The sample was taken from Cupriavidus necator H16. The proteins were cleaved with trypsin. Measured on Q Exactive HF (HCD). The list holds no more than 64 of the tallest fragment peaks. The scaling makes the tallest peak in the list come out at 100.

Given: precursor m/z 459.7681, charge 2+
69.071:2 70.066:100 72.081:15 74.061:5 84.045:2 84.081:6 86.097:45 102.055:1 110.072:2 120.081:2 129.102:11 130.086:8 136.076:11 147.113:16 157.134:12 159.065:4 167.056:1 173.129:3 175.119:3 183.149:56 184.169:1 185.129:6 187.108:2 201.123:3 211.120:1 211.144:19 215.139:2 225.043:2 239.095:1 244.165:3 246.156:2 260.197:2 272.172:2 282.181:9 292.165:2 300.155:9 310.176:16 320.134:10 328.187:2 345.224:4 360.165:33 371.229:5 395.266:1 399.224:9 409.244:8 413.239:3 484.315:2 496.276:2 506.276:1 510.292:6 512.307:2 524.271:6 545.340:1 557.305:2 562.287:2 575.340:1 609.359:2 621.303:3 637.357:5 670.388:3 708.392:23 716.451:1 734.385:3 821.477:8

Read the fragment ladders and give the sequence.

Precursor at m/z 459.7681 and 2+, hence neutral mass 917.522 Da.

From the C-terminus, the y series, with water plus one proton (19.018) as its origin:
y1 147.113: +128.095 = K
y2 310.176: +163.063 = Y
y3 409.244: +99.068 = V
y4 524.271: +115.027 = D
y5 637.357: +113.086 = L/I
y6 708.392: +71.035 = A
y7 821.477: +113.085 = L/I
What remains between the final y ion and the whole peptide (MH+)? 97.05 = P

b ions: N-terminus first, starting mass one proton (1.007):
b2 211.144: +210.137 = a gap consistent with L/I + P
b3 282.181: +71.037 = A
b4 395.266: +113.085 = L/I
b5 510.292: +115.026 = D
b6 609.359: +99.067 = V
Remaining mass between the last b ion and MH+ - H2O: 291.16 = a gap consistent with K + Y

Assigned peptide PLAIDVYK, theoretical mass 917.522 Da. The mass differences alone cannot distinguish L from I.

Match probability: 99%
Peak annotations: [(70.066, "immonium P"), (72.081, "immonium V"), (84.081, "immonium K-NH3"), (86.097, "immonium L/I"), (129.102, "y1-H2O"), (130.086, "y1-NH3"), (136.076, "immonium Y"), (147.113, "y1"), (157.134, "int(LA-CO)"), (183.149, "a2"), (185.129, "int(LA)"), (211.144, "b2"), (282.181, "b3"), (292.165, "y2-H2O"), (300.155, "int(AID)"), (310.176, "y2"), (328.187, "int(IDV)"), (395.266, "b4"), (399.224, "int(AIDV)"), (409.244, "y3"), (413.239, "int(LAID)"), (510.292, "b5"), (524.271, "y4"), (609.359, "b6"), (637.357, "y5"), (708.392, "y6"), (821.477, "y7")]